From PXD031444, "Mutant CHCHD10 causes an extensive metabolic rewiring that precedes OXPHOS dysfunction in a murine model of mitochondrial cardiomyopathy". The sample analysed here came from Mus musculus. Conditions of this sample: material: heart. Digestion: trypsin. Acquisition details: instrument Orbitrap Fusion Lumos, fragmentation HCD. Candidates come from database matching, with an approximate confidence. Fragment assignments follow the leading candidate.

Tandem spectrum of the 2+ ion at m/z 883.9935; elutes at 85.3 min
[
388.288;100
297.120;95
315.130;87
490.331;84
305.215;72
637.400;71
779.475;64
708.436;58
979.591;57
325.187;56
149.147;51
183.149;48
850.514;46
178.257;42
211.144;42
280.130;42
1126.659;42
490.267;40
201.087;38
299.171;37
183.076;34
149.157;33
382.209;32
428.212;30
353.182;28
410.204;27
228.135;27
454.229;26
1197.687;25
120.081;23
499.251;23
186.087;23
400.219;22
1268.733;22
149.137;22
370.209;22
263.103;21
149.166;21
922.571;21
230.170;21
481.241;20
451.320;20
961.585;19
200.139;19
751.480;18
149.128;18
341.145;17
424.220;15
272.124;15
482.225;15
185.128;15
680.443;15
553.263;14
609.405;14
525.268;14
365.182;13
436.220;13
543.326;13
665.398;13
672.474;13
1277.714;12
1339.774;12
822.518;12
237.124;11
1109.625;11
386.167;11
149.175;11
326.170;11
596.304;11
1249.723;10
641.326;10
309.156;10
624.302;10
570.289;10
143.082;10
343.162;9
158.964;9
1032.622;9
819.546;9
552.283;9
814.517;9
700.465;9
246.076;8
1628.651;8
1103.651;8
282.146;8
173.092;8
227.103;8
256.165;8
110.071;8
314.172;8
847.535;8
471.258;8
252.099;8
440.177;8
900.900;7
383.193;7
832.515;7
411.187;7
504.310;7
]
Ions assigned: 280.130 [y2 +NF], 490.267 [y4 +PI], 922.571 [y5 +K[TMTpro]], 979.591 [y6 +G], 1126.659 [y7 +F], 1197.687 [y8 +A], 1268.733 [y9 +A], 1339.774 [y10 +A], 201.087 [b2 +EA], 315.130 [b3 +N], 428.212 [b4 +L], 499.251 [b5 +A], 570.289 [b6 +A], 641.326 [b7 +A], 1277.714 [b10 +FGK[TMTpro]], 263.103 [y2-NH3], 1109.625 [y7-NH3], 183.076 [b2-H2O], 297.120 [b3-H2O], 410.204 [b4-H2O], 411.187 [b4-NH3], 481.241 [b5-H2O], 482.225 [b5-NH3], 552.283 [b6-H2O], 553.263 [b6-NH3], 624.302 [b7-NH3], 173.092 [a2], 400.219 [a4], 471.258 [a5], 1249.723 [a10], 256.165 [internal LAA], 299.171 [internal ANL], 325.187 [internal PIN], 370.209 [internal ANLA], 637.400 [internal FGK[TMTpro]], 700.465 [internal GK[TMTpro]PI], 708.436 [internal AFGK[TMTpro]], 120.081 [imm. F], 305.215 [whole tag]
Sequence: EANLAAAFGK[TMTpro]PINF
Conf.: 0.99
Mods: a TMTpro tag on K10 | Elemental formula: C76[13C]7H128N18[15N]2O22 | Calculated monoisotopic mass: 1765.9688 Da | Mass error: +2.1 ppm | Share of listed intensity explained: 48% | Bonds covered: 10 of 13 | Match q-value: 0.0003 | From protein: Dihydrolipoyl dehydrogenase, mitochondrial (Dld, O08749) | Organism: Mus musculus | Precursor neutral mass: 1765.972 Da